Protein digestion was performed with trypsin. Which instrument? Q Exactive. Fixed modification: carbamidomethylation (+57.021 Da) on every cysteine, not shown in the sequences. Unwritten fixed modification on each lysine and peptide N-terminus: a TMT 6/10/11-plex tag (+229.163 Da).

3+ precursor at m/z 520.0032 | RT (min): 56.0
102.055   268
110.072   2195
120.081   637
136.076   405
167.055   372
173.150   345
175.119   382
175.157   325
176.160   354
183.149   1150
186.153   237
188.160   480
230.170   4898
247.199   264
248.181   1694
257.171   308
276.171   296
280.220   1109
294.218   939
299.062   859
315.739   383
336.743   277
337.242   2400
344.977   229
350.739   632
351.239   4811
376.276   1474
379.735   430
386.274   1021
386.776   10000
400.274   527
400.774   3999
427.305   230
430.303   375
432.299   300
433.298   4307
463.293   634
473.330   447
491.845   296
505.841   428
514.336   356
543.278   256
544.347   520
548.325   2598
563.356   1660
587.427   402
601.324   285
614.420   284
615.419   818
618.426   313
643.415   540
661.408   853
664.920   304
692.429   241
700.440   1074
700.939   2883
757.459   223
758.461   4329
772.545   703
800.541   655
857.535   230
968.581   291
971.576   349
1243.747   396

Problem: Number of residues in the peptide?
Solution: 8 amino acid residues.

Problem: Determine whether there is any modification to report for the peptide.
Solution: No modification to report.

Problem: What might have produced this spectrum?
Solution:
1. KNVPIDGK (prob. 99%)

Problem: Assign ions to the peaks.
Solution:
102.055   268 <?>
110.072   2195 <?>
120.081   637 <?>
136.076   405 <?>
167.055   372 <?>
173.150   345 <?>
175.119   382 <?>
175.157   325 <?>
176.160   354 <?>
183.149   1150 <?>
186.153   237 <?>
188.160   480 <?>
230.170   4898 <intact tag>
247.199   264 <?>
248.181   1694 <?>
257.171   308 <?>
276.171   296 <?>
280.220   1109 <?>
294.218   939 <b1++>
299.062   859 <?>
315.739   383 <?>
336.743   277 <?>
337.242   2400 <?>
344.977   229 <?>
350.739   632 <?>
351.239   4811 <b2++>
376.276   1474 <y1+>
379.735   430 <y5++>
386.274   1021 <?>
386.776   10000 <?>
400.274   527 <?>
400.774   3999 <b3++>
427.305   230 <?>
430.303   375 <?>
432.299   300 <?>
433.298   4307 <y2+>
463.293   634 <?>
473.330   447 <?>
491.845   296 <?>
505.841   428 <b5++>
514.336   356 <?>
543.278   256 <?>
544.347   520 <?>
548.325   2598 <y3+>
563.356   1660 <b6++>
587.427   402 <b1+>
601.324   285 <?>
614.420   284 <?>
615.419   818 <?>
618.426   313 <?>
643.415   540 <?>
661.408   853 <y4+>
664.920   304 <?>
692.429   241 <?>
700.440   1074 <?>
700.939   2883 <?>
757.459   223 <?>
758.461   4329 <y5+>
772.545   703 <a3+>
800.541   655 <b3+>
857.535   230 <y6+>
968.581   291 <?>
971.576   349 <y7+>
1243.747   396 <?>

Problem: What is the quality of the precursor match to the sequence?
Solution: The calculated value is m/z 520.0026, and the resulting error is +1.2 ppm.

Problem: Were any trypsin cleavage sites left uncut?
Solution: 1 altogether: after K1.

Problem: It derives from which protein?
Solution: Complement component C8 beta chain (C8B, A0AAA9TJ14), residues 540 to 547.

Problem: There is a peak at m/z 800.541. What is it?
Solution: The annotation at m/z 800.541 is b3+, which stands for the first 3 residues (KNV), charge 1+.